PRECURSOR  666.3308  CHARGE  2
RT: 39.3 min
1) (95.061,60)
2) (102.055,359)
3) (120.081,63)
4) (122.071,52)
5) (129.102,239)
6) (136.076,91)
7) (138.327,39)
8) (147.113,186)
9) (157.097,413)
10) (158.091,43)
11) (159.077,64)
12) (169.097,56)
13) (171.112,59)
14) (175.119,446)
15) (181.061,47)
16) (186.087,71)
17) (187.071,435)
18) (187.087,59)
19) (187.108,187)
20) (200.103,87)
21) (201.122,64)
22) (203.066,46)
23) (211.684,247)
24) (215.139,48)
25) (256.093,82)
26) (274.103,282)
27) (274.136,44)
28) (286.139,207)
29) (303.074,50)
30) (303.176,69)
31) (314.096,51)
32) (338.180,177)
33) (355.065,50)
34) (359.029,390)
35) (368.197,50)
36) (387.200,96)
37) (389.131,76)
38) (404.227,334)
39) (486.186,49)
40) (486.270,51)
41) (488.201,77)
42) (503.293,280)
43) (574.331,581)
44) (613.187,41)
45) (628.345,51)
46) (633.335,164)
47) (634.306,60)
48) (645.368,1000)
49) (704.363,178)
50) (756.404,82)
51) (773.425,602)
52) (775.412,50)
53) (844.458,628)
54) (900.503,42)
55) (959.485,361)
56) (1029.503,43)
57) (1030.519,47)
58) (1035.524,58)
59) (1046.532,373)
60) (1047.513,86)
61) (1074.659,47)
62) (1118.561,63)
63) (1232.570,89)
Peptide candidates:
* IGDSDAQAAVTQR 65%
* VGESDAQAAVTQR 20%
More than one sequence is compatible with the scan.
Fragment matches for the first candidate: y1-NH3 (158.09), DA-CO internal (159.08), b2 (171.11), y1 (175.12), DA internal (187.07), AQ internal (200.10), VT internal (201.12), DS internal (203.07), SDA-H2O internal (256.09), SDA internal (274.10), b3 (286.14), y2 (303.18), y3-NH3 (387.20), DSDA internal (389.13), y3 (404.23), y4-NH3 (486.27), b5 (488.20), y4 (503.29), y5 (574.33), y6-NH3 (628.35), y6 (645.37), y7-NH3 (756.40), y7 (773.43), y8 (844.46), y9 (959.49), b11 (1029.50), b11 13C (1030.52), y10 (1046.53)

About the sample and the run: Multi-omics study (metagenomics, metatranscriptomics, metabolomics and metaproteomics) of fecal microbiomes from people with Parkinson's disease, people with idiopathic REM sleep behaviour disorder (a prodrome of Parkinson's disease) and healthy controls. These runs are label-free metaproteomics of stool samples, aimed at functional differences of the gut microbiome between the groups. Conditions of this sample: organism: human gut metagenome; material: feces. Digestion protease: trypsin. Note that the instrument was Q Exactive HF.